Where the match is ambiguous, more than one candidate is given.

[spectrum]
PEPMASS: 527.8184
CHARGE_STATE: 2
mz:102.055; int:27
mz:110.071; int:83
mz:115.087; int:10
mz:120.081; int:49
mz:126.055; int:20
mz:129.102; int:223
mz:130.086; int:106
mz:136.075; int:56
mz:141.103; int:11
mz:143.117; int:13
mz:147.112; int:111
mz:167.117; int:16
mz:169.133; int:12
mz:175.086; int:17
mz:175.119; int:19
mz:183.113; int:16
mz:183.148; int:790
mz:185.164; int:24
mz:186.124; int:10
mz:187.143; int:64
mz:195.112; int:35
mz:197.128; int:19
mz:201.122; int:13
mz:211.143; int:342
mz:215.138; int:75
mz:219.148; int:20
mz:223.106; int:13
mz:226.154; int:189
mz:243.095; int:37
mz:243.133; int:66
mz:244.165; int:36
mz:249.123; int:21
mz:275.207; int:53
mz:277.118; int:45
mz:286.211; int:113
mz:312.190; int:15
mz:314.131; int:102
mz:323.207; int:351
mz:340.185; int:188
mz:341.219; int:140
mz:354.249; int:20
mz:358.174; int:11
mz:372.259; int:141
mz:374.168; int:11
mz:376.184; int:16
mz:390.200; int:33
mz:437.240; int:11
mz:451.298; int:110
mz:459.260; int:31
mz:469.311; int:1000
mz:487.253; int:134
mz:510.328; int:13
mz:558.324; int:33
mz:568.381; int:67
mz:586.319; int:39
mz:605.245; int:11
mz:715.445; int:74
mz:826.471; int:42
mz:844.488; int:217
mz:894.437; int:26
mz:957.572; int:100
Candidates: {"PIEFVPPKK": "99%"}
Modified residues: none; Chemical formula: C52H83N11O12; Theoretical neutral mass: 1053.6223 Da; Precursor mass error: -0.0 ppm; Matched intensity: 84%; Bond coverage: 8 of 8; Measured neutral mass: 1053.622 Da; Order not fixed by the main ion series: none
Fragment assignments: {"469.311": "y4", "183.148": "a2", "323.207": "internal PPK", "211.143": "b2", "129.102": "y1-18", "844.488": "y7", "226.154": "internal PK", "340.185": "b3", "372.259": "y3", "487.253": "b4", "147.112": "y1", "451.298": "y4-18", "130.086": "y1-17", "957.572": "y8", "215.138": "internal IE-28", "715.445": "y6", "568.381": "y5", "243.133": "internal IE", "275.207": "y2", "120.081": "imm F", "277.118": "internal EF", "826.471": "y7-18", "586.319": "b5", "195.112": "internal PP", "390.200": "internal IEF", "558.324": "a5", "459.260": "a4", "102.055": "imm E", "249.123": "internal EF-28", "354.249": "y3-18", "197.128": "internal VP", "376.184": "internal EFV", "167.117": "internal PP-28", "312.190": "a3", "169.133": "internal VP-28", "358.174": "internal EFV-18"}

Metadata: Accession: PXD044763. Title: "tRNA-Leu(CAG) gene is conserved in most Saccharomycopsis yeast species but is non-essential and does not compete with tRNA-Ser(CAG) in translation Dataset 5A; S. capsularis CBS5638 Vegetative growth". The sample was prepared from Saccharomycopsis capsularis. Sample conditions: strain: CBS5638; material: cells; time: 3 days (vegetative growth); medium: YPD agar. The proteins underwent trypsin digestion. Mass spectrometer: Q Exactive. Fragment peaks have been charge-reduced to 1+ wherever their charge could be determined.